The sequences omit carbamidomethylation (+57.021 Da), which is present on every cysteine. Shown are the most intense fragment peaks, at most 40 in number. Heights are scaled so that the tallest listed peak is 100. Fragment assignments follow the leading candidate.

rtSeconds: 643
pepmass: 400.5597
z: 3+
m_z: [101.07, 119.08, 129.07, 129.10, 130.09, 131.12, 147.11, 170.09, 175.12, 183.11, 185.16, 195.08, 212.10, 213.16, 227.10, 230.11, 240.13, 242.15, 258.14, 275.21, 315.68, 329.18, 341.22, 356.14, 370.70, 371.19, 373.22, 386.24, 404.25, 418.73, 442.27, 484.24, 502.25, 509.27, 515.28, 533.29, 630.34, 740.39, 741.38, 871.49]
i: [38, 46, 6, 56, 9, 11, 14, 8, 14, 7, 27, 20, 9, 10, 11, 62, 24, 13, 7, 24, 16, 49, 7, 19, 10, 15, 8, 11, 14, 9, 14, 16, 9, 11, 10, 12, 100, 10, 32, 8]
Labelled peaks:
imm(Q) 101.07
y(1)-H2O 129.10
y(1)-NH3 130.09
y(1) 147.11
int. VL-CO 185.16
b(2)-H2O 212.10
int. VL 213.16
int. PE 227.10
b(2) 230.11
int. LQ 242.15
y(4)-H2O++ 258.14
y(2) 275.21
y(5)++ 315.68
b(3) 329.18
int. QVL 341.22
int. PEE 356.14
y(6)-H2O++ 370.70
y(6)-NH3++ 371.19
y(3)-H2O 386.24
y(3) 404.25
b(4) 442.27
int. PEEK 484.24
y(4)-H2O 515.28
y(4) 533.29
y(5) 630.34
y(6)-H2O 740.39
y(6)-NH3 741.38
y(7) 871.49
Proposed sequence: TQVLQPEEKK
Confidence: almost certain
Other candidates: none
Mods: none | Chemical formula: C52H90N14O18 | Protein match: Mitochondrial inner membrane m-AAA protease component AFG3L2 (AFG3L2, Q9Y4W6) | Residues: 560-569 | Protein's organism: Homo sapiens | Neutral mass: 1198.657 Da | Order taken from the database: T1-Q2

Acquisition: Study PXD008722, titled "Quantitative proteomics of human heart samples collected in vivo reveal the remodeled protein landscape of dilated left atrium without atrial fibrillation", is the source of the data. Organism: Homo sapiens. The digest was prepared with trypsin. Peptides were fragmented with HCD and the spectra were recorded on Q Exactive.